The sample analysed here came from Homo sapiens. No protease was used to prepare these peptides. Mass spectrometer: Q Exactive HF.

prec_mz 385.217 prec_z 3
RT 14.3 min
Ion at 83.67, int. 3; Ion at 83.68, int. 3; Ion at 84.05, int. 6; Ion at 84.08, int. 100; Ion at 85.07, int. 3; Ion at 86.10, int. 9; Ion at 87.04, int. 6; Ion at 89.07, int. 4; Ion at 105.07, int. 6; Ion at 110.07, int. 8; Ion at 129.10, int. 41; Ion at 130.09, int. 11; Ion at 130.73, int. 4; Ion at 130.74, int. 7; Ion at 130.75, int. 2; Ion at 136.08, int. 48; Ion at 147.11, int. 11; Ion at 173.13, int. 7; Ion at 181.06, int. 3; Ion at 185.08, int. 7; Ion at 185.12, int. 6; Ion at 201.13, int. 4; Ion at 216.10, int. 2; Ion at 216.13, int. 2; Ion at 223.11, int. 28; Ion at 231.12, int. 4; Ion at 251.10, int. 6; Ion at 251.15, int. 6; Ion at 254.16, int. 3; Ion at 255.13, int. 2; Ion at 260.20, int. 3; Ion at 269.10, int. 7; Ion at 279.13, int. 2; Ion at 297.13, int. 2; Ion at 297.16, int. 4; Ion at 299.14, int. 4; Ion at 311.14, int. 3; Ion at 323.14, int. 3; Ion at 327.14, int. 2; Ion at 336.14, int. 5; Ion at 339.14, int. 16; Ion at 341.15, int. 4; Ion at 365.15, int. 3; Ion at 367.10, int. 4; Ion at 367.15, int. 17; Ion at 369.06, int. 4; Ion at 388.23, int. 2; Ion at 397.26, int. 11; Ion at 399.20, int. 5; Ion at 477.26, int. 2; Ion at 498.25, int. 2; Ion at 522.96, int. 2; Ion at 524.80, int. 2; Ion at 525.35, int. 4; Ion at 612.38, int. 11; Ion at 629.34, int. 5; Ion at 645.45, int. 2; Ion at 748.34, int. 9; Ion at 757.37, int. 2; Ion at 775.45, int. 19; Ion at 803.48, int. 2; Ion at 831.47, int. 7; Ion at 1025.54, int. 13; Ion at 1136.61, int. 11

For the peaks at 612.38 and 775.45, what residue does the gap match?
Gap 163.07: tyrosine (Y), residue mass 163.06.

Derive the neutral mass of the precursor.
1152.629 Da, where the mass equals 3 times (m/z − 1.00728).

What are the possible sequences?
* KSYYSKHLK (confidence 0.99)

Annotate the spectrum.
84.08 [immonium K-NH3]; 136.08 [immonium Y]; 129.10 [y1-H2O]; 775.45 [y6]; 1025.54 [y8]; 612.38 [y5]; 397.26 [y3]; 147.11 [y1]; 130.09 [y1-NH3]; 86.10 [immonium L/I]; 110.07 [immonium H]; 525.35 [y4]; 260.20 [y2]; 388.23 [y6^2]; 216.13 [b2]

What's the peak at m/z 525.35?
m/z 525.35 is due to y4, that is, the last 4 residues (KHLK), charge 1+.

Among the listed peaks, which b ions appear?
b2.